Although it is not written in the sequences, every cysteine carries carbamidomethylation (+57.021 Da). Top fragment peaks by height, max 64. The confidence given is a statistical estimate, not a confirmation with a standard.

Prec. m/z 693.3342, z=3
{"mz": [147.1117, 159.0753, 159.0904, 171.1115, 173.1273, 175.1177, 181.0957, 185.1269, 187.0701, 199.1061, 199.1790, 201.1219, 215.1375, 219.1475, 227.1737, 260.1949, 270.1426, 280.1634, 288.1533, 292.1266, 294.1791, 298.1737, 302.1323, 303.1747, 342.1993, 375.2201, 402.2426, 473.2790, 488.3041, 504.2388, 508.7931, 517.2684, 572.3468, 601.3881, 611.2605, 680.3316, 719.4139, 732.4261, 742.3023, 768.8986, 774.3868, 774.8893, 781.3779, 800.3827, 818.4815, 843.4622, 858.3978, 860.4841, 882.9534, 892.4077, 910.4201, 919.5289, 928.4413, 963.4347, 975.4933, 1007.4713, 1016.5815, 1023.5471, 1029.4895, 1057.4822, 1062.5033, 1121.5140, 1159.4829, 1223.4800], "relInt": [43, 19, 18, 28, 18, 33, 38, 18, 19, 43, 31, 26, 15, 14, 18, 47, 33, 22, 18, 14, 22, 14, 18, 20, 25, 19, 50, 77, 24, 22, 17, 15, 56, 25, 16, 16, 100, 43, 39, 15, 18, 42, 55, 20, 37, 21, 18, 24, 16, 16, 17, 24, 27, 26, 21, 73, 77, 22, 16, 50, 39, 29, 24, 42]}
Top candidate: IAEELGNMVNPETYDNIR (prob. 0.99)
Chemical formula: C88H140N24O32S; Monoisotopic mass: 2076.9786 Da; Mass error: +1.0 ppm; Share of listed intensity explained: 19%; Bonds covered: 10 of 17; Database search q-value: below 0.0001; Species: Sparus aurata; Precursor neutral mass: 2076.981 Da
Peak labels: y1 at 175.12 | b2 at 185.13 | y3 at 402.24 | y8++ at 504.24 | y4 at 517.27 | y5 at 680.33 | y6 at 781.38 | b8 at 858.40 | y7-H2O at 892.41 | y7 at 910.42 | y8 at 1007.47 | y9 at 1121.51
Further peaks fit a co-eluting peptide: IKAEYEGDGVPTVFVAVAGR, charge 3, m/z 693.37; its peaks: y3 at 303.17 | y5 at 473.28 | y6 at 572.35 | y7 at 719.41 | y8 at 818.48 | y9 at 919.53 | b9 at 963.43 | y10 at 1016.58 | b10 at 1062.50

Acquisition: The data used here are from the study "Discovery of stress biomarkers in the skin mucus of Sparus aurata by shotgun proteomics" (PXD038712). The sample was prepared from Sparus aurata. Cleaved with trypsin. These spectra were measured on Q Exactive.